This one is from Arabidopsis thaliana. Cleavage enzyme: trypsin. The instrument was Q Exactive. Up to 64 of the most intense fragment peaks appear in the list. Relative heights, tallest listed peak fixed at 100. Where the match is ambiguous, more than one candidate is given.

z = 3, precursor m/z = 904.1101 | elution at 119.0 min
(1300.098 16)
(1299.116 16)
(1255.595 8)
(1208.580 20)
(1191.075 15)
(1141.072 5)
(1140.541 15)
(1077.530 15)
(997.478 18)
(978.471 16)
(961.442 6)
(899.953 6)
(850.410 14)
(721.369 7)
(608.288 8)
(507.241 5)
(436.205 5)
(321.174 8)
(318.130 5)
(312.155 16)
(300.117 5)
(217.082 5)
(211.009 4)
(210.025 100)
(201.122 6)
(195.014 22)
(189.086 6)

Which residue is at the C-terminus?
K = lysine.

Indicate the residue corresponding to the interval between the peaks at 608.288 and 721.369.
The residue matching the gap of 113.081 is leucine or isoleucine (L/I), residue mass 113.084.

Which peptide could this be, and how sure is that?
{"ISETSDELERTQIMVQELTADSSK": "99%"}

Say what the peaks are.
y3 = 321.174, y4 = 436.205, y5 = 507.241, y6 = 608.288, y7 = 721.369, y8 = 850.410, y9 = 978.471, y10 = 1077.530, y11 = 1208.580, y20 2+ = 1140.541, y21 2+ = 1191.075, y22 2+ = 1255.595, y23 2+ = 1299.116, b2 = 201.122, y9-NH3 = 961.442, b3-H2O = 312.155, internal TS = 189.086, internal SE = 217.082, internal SET-H2O = 300.117, internal SET = 318.130

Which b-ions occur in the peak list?
b2.

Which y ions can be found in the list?
y3, y4, y5, y6, y7, y8, y9, y10, y11, y20, y21, y22 and y23.

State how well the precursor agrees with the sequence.
theoretical_mz=904.1078; error=+2.6 ppm.

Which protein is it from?
COP1-interactive protein 1 (CIP1, F4JZY1), residues 979 to 1002 (shared; other genes: 4).